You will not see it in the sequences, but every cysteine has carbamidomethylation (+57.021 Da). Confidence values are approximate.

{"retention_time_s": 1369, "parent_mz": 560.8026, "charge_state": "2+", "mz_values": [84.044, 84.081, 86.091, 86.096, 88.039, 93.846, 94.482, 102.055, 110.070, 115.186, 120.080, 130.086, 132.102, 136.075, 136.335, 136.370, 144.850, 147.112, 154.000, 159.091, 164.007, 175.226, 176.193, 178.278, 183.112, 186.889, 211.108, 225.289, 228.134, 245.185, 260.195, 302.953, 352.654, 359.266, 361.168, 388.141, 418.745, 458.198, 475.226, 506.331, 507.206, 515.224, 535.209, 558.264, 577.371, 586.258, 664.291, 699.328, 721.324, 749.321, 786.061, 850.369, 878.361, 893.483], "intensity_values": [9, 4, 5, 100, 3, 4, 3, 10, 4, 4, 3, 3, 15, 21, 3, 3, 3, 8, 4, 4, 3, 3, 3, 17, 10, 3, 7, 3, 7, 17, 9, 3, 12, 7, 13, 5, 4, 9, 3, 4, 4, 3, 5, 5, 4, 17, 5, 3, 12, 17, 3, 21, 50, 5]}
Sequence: LNSNDAFVLK
Assignment confidence: good, 90%
Could also be: none found
Calculated monoisotopic mass: 1119.5924 Da
Matched intensity: 32%
Cleavages seen: 6 of 9
Measured neutral mass: 1119.591 Da
Peptide ends: one end was not made by the enzyme
Fragment annotation: y1 +K 147.11, y2 +L 260.20, y3 +V 359.27, y4 +F 506.33, y5 +A 577.37, y8 +SND 893.48, b2 +LN 228.13, y1-NH3 130.09, b2-NH3 211.11, Imm-K-NH3 84.08, Imm-L/I 86.10, Imm-D 88.04, Imm-F 120.08

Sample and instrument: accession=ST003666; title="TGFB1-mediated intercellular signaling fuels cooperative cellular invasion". Source organism: Homo sapiens. Experimental condition: material: conditioned medium; strain: leader subpopulation. Protease used: trypsin. Tandem mass spectra were obtained on Thermo Orbitrap Fusion Lumos Tribrid by means of HCD fragmentation.